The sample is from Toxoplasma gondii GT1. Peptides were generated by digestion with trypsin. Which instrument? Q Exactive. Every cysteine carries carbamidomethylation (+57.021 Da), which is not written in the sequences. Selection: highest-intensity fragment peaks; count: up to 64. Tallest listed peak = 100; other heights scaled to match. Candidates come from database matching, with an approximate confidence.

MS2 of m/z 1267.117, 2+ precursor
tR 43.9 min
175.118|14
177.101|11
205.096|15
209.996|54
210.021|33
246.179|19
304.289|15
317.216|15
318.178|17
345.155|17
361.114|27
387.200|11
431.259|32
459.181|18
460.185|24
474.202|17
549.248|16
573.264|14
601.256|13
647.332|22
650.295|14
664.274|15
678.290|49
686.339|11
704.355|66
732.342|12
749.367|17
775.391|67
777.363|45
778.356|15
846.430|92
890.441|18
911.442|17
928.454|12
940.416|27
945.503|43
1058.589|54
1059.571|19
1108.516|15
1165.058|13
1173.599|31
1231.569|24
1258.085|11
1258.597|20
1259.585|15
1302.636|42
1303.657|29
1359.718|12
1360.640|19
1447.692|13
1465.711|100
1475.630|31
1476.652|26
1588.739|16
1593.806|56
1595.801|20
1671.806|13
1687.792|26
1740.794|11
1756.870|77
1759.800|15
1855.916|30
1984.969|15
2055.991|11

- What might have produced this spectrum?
  1) GFICAEVYKYEDLVAAGSENAVK [99%]

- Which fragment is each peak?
  246.179 → y(2) +VK
317.216 → y(3) +A
431.259 → y(4) +N
647.332 → y(6) +SE
704.355 → y(7) +G
775.391 → y(8) +A
846.430 → y(9) +A
945.503 → y(10) +V
1058.589 → y(11) +L
1173.599 → y(12) +D
1302.636 → y(13) +E
1465.711 → y(14) +Y
1593.806 → y(15) +K
1756.870 → y(16) +Y
1855.916 → y(17) +V
928.454 → y(17)++
1984.969 → y(18) +E
2055.991 → y(19) +A
1108.516 → y(20)++ +C
1165.058 → y(21)++ +I
205.096 → b(2) +GF
318.178 → b(3) +I
549.248 → b(5) +CA
678.290 → b(6) +E
777.363 → b(7) +V
940.416 → b(8) +Y
1231.569 → b(10) +KY
1360.640 → b(11) +E
1475.630 → b(12) +D
1588.739 → b(13) +L
1687.792 → b(14) +V
686.339 → y(7)-H2O
1447.692 → y(14)-H2O
1740.794 → b(15)-H2O
177.101 → a(2)
650.295 → a(6)
1258.085 → precursor-H2O++
1258.597 → precursor-NH3++
345.155 → int. ICA
361.114 → int. CAE
460.185 → int. CAEV
474.202 → int. ICAE

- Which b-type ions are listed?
  b2, b3, b5, b6, b7, b8, b10, b11, b12, b13 and b14.

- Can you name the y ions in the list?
  y2, y3, y4, y6, y7, y8, y9, y10, y11, y12, y13, y14, y15, y16, y17, y18, y19, y20 and y21.

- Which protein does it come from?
  Obg-like ATPase 1 (TGGT1_214350, A0A125YQA5), residues 342 to 364.

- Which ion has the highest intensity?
  m/z 1465.711 is y(14): the last 14 residues (YEDLVAAGSENAVK), charge 1+.